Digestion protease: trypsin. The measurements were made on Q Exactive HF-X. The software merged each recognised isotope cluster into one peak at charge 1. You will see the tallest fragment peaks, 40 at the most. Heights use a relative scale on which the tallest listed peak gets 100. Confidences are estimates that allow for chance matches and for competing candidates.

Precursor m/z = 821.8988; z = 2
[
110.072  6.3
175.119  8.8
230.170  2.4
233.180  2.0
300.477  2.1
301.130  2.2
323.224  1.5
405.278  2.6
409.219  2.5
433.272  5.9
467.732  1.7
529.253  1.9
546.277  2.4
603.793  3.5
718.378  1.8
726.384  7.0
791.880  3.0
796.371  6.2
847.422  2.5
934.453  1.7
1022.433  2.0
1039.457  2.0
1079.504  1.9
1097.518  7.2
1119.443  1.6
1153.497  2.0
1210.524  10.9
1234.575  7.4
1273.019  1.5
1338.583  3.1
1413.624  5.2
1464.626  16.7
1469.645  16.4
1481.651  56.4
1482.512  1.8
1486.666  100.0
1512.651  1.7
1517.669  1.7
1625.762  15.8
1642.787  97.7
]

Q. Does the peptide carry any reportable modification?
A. Yes (a TMTpro tag on the N-terminus).

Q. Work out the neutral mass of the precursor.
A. 1641.783 Da, calculated as (m/z − 1.00728) × 2.

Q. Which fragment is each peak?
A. y1 = 175.119, y3 = 409.219, y4 = 546.277, y6 = 796.371, y8 = 1039.457, y9 = 1153.497, y10 = 1210.524, b1 = 433.272, b4 = 718.378, b5 = 847.422, b6 = 934.453, b7 = 1097.518, b8 = 1234.575, y4-17 = 529.253, y8-17 = 1022.433, b7-18 = 1079.504, a1 = 405.278, p = 1642.787, H immonium = 110.072

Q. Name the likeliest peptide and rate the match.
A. [TMTpro]-QGNNESYHYAR [high, 99%]

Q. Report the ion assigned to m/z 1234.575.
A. m/z 1234.575 is due to b8, that is, the first 8 residues (QGNNESYH), charge 1+.